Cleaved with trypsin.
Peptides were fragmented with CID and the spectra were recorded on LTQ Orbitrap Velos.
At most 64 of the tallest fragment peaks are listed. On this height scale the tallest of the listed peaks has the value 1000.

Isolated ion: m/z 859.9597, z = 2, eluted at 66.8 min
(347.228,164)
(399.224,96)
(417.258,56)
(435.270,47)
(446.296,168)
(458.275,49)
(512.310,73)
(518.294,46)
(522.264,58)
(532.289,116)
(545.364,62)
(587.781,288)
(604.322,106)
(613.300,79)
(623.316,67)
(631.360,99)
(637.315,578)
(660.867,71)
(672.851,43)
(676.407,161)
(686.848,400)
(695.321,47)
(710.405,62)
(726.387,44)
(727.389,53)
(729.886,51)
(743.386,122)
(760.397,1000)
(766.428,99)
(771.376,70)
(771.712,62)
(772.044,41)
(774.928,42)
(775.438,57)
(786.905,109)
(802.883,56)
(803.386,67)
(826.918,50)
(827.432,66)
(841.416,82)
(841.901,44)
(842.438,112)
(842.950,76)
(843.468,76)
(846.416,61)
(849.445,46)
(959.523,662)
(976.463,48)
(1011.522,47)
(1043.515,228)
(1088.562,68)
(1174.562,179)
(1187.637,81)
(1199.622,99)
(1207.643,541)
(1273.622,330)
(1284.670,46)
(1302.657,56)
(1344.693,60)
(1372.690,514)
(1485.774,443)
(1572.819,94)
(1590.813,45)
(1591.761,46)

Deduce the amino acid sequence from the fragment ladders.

The 2+ precursor ion, m/z 859.9597, has neutral mass 1717.905 Da.

Stepping through the y ions from the C-terminus, beginning from water plus a proton (19.018):
y(n) 347.228: +328.210 = residues not identified by this step
y(n) 446.296: +99.068 = V
y(n) 545.364: +99.068 = V
y(n) 676.407: +131.043 = M
y(n) 959.523: +283.116 = a gap that may be P + W (this step gives no order)
y(n) 1088.562: +129.039 = E
y(n) 1187.637: +99.075 = V
y(n) 1302.657: +115.020 = D
Taking the last y ion from MH+ leaves 416.26 = residues not identified by this step

b series, N-terminal residue first, counted from a proton (1.007):
b(n) 417.258: +416.251 = residues not identified by this step
b(n) 532.289: +115.031 = D
b(n) 631.360: +99.071 = V
b(n) 760.397: +129.037 = E
b(n) 1043.515: +283.118 = a gap that may be P + W (this step gives no order)
b(n) 1174.562: +131.047 = M
b(n) 1273.622: +99.060 = V
b(n) 1372.690: +99.068 = V
b(n) 1485.774: +113.084 = L/I
b(n) 1572.819: +87.045 = S
Delta mass, final b ion to full peptide (MH+ minus water): 128.08 = K

These singly charged ions give only part of the sequence: <gap 416.251>DVE<gap 283.118>MVVLSK. L = Leu or Ile.

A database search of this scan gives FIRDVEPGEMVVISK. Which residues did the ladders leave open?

416.251: FIR, 416.254 by calculation
283.118: PGE, 283.117 by calculation
Peptide mass: 1717.907 Da (calculated).

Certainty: 99%
Explained peaks:
ion	m/z
y3	347.228
y4	446.296
y5	545.364
y6	676.407
y9	959.523
y10	1088.562
y11	1187.637
y12	1302.657
y13^2	729.886
b3	417.258
b4	532.289
b5	631.360
b6	760.397
b9	1043.515
b9^2	522.264
b10	1174.562
b10^2	587.781
b11	1273.622
b11^2	637.315
b12	1372.690
b12^2	686.848
b13	1485.774
b13^2	743.386
b14	1572.819
b14^2	786.905
a12	1344.693
internal PGEMVV	613.300